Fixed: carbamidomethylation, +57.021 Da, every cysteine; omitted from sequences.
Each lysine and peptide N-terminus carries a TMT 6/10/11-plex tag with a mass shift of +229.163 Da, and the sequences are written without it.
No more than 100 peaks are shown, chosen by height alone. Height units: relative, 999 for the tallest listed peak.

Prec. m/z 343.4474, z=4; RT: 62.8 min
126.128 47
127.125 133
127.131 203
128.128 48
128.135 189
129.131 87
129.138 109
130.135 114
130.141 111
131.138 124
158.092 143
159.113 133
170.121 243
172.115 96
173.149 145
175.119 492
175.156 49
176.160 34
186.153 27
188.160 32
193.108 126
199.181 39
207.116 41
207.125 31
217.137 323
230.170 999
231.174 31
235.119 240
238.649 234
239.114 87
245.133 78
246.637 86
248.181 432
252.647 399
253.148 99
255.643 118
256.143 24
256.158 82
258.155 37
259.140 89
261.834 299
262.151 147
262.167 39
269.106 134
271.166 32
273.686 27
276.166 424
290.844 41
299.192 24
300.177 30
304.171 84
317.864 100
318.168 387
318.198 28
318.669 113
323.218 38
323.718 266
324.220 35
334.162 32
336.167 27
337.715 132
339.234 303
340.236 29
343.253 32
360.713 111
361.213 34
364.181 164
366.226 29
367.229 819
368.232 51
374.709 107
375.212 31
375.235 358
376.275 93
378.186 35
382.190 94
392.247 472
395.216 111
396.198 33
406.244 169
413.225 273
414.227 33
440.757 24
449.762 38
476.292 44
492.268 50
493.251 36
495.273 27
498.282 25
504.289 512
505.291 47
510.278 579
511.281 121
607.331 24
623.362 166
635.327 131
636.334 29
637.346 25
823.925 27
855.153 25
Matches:
1. HHMILPHTR: firm
Modified residues: only the fixed ones | Theoretical neutral mass: 1369.7604 Da | Species: Homo sapiens | Neutral mass: 1369.760 Da | Residues the ladder does not order: none
Fragment assignments: tag reporter = 126.128 | tag reporter = 127.125 | tag reporter = 127.131 | tag reporter = 128.128 | tag reporter = 128.135 | tag reporter = 129.131 | tag reporter = 129.138 | tag reporter = 130.135 | tag reporter = 130.141 | tag reporter = 131.138 | y1-NH3 = 158.092 | y1 = 175.119 | y3^2+ = 207.116 | internal PH-CO = 207.125 | internal MI-CO = 217.137 | whole tag = 230.170 | whole tag isotope = 231.174 | internal PH = 235.119 | internal HT = 239.114 | internal MI = 245.133 | y4-H2O^2+ = 246.637 | b2^2+ = 252.647 | b2^2+ isotope = 253.148 | y4^2+ = 255.643 | y4^2+ isotope = 256.143 | y2-H2O = 258.155 | y2-NH3 = 259.140 | internal HM = 269.106 | y2 = 276.166 | b3^2+ = 318.168 | b3^2+ isotope = 318.669 | internal PHT = 336.167 | a1 = 339.234 | a1 isotope = 340.236 | b1 = 367.229 | b1 isotope = 368.232 | b4^2+ = 374.709 | b4^2+ isotope = 375.212 | internal HMI = 382.190 | y3-H2O = 395.216 | y3-NH3 = 396.198 | y3 = 413.225 | y3 isotope = 414.227 | a2 = 476.292 | y4-H2O = 492.268 | y4-NH3 = 493.251 | internal HMIL = 495.273 | b2 = 504.289 | b2 isotope = 505.291 | y4 = 510.278 | y4 isotope = 511.281 | a3 = 607.331 | y5 = 623.362 | b3 = 635.327 | b3 isotope = 636.334

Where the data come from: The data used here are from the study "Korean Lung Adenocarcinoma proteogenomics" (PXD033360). Sample from Homo sapiens. The sample: material: lung tissue; clinical group: never-smoker lung adenocarcinoma without EGFR or ALK alteration; extract: tryptic peptides, high-pH reversed-phase fraction, global proteome; fraction: 10. The protease here was trypsin. Acquisition details: instrument Q Exactive, fragmentation HCD.